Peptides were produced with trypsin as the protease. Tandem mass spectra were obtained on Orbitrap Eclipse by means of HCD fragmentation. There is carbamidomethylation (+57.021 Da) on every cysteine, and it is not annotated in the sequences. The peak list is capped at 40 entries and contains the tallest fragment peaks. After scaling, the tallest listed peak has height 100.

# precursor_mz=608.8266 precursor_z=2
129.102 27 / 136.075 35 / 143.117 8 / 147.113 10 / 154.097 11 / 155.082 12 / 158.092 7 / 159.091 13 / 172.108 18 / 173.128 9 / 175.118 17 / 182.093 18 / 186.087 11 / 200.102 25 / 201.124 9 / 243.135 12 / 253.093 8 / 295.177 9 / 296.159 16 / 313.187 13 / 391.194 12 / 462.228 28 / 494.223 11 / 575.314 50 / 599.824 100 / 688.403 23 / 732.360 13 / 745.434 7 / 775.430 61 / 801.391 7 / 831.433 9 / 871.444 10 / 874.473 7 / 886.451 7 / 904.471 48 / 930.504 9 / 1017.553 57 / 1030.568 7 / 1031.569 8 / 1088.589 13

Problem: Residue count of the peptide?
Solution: It has 11 residues.

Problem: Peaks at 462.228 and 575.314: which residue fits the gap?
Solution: The two peaks differ by 113.086; this matches leucine or isoleucine (L/I), residue mass 113.084.

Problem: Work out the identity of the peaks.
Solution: y1 +R (175.12) | y3 +SE (391.19) | y4 +A (462.23) | y5 +L (575.31) | y6 +I (688.40) | y7 +S (775.43) | y8 +E (904.47) | y9 +L (1017.55) | y10 +A (1088.59) | b2 +QA (200.10) | b3 +L (313.19) | y1-NH3 (158.09) | y8-H2O (886.45) | b2-H2O (182.09) | b3-H2O (295.18) | b3-NH3 (296.16) | a2 (172.11) | parent-H2O²⁺ (599.82) | SI-CO internal (173.13) | SI internal (201.12) | LE internal (243.14)

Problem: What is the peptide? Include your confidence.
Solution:
1. QALESILASER (confidence 99%)